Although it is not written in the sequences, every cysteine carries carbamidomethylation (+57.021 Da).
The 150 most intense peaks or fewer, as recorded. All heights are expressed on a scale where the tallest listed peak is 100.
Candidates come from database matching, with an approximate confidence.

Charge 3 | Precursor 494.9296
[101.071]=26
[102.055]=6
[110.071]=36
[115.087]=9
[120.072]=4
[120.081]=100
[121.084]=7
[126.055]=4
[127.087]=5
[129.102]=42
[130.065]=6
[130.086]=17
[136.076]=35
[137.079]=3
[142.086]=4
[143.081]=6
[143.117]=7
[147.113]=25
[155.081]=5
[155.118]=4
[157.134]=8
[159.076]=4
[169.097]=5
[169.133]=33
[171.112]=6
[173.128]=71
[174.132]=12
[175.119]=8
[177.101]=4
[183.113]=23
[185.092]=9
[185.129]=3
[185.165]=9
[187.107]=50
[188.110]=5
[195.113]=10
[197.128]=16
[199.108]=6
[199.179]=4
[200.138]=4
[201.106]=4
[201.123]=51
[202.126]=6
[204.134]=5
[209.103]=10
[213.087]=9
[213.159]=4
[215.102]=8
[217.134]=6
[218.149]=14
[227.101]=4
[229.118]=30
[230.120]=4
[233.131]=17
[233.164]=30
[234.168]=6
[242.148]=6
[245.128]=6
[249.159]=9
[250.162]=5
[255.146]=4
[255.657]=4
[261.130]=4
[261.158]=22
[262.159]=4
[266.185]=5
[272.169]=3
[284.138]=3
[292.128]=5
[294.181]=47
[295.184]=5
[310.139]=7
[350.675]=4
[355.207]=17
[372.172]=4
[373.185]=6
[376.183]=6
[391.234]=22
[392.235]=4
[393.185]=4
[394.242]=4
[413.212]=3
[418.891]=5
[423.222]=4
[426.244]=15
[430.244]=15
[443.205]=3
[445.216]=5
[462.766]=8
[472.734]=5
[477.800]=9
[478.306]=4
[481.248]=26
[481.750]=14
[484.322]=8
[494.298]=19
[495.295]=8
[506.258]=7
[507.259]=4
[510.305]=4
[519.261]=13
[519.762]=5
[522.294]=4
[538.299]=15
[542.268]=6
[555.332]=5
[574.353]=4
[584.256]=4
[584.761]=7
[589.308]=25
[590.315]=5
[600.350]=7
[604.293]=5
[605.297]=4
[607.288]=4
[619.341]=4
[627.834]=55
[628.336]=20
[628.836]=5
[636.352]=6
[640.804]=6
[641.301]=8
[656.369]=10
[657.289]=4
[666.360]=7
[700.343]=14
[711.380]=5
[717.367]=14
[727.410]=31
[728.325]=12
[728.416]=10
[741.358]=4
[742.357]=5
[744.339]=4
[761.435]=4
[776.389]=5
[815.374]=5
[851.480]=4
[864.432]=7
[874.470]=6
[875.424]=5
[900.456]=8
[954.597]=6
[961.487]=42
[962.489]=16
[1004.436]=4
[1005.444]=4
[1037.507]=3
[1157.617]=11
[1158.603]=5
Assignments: 147.113 is y1+; 218.149 is y2+; 355.207 is y3+; 426.244 is y4+; 589.308 is y5+; 717.367 is y6+; 864.432 is y7+; 961.487 is y8+; 481.248 is y8++; 1157.617 is y10+; 627.834 is y11++; 418.891 is y11+++; 229.118 is b2+; 423.222 is b4+; 522.294 is b5+; 619.341 is b6+; 129.102 is y1-H2O+; 130.086 is y1-NH3+; 200.138 is y2-H2O+; 700.343 is y6-NH3+; 350.675 is y6-NH3++; 472.734 is y8-NH3++; 201.123 is a2+; 494.298 is a5+; 294.181 is internal PPV; 310.139 is internal DPP; 373.185 is internal PFQ; 391.234 is internal PPVP; 443.205 is internal YAHA; 538.299 is internal PPVPF; 607.288 is internal PFQYA; 666.360 is internal PPVPFQ; 101.071 is imm. Q; 110.071 is imm. H; 120.081 is imm. F; 136.076 is imm. Y; 121.084 is imm. F M+1; 137.079 is imm. Y M+1; 202.126 is a2+ M+1; 230.120 is b2+ M+1; 295.184 is internal PPV M+1; 392.235 is internal PPVP M+1; 481.750 is y8++ M+1; 590.315 is y5+ M+1; 628.336 is y11++ M+1; 628.836 is y11++ M+2; 962.489 is y8+ M+1
Top candidate: IDPPVPFQYAHAK
Assignment confidence: almost certain
Mass error: +0.2 ppm
Matched intensity: 50%
Bond coverage: 11 of 12
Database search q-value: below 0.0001
Residues the ladder does not order: I1-D2

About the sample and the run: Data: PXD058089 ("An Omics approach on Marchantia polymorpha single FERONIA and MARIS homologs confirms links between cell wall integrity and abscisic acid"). Taxonomy: Marchantia polymorpha. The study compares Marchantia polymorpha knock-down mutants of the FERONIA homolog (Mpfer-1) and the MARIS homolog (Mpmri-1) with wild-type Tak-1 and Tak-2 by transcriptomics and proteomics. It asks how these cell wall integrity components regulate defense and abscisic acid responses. The sample: run type: fraction series; material: thallus with rhizoids; pooled conditions: Tak-1, Tak-2, Mpfer-1, Mpmri-1; extract: strong cation exchange fractionation; fraction: SCX fraction 8. The protease here was trypsin. Which instrument and fragmentation? Q Exactive Plus and HCD.